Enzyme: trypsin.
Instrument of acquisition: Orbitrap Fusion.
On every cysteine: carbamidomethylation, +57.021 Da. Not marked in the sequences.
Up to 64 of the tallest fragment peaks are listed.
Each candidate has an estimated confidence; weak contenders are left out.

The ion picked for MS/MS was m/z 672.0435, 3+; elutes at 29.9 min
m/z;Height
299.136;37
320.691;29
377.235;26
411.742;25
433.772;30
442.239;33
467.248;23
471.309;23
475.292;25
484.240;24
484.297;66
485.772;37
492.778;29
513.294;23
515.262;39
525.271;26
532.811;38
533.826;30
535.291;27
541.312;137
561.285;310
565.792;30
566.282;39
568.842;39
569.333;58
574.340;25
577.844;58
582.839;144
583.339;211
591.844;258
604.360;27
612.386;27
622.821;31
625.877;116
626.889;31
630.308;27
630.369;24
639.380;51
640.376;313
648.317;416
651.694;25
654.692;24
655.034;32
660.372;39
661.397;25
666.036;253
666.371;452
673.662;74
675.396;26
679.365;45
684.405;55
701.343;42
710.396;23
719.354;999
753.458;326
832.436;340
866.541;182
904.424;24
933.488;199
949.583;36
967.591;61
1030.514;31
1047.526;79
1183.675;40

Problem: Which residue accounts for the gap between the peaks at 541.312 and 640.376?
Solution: The residue matching the gap of 99.064 is valine (V), residue mass 99.068.

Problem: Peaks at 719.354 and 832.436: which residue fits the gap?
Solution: Gap 113.082: leucine or isoleucine (L/I), residue mass 113.084.

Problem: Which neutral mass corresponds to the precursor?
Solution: Neutral mass = 3 × (m/z − 1.00728) = 2013.109 Da.

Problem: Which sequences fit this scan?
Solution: {"AKGGQVVLLTNTLASPSTEK": "99%"}

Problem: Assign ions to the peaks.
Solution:
320.691: b7(2+)
377.235: b8(2+)
433.772: b9(2+)
442.239: b5
467.248: y9(2+)
475.292: b10-H2O(2+)
484.297: b10(2+)
515.262: y10-H2O(2+)
532.811: b11-NH3(2+)
541.312: b6
561.285: y5
566.282: y11-NH3(2+)
582.839: b12-H2O(2+)
591.844: b12(2+)
622.821: y12-NH3(2+)
630.308: y6-H2O
639.380: b13-H2O(2+)
640.376: b7
648.317: y6
666.036: parent-H2O(3+)
666.371: parent-NH3(3+)
675.396: b14-NH3(2+)
679.365: y13-NH3(2+)
701.343: y7-H2O
719.354: y7
753.458: b8
832.436: y8
866.541: b9
933.488: y9
949.583: b10-H2O
967.591: b10
1047.526: y10

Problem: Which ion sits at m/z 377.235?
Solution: m/z 377.235: b8(2+), the first 8 residues (AKGGQVVL), charge 2+.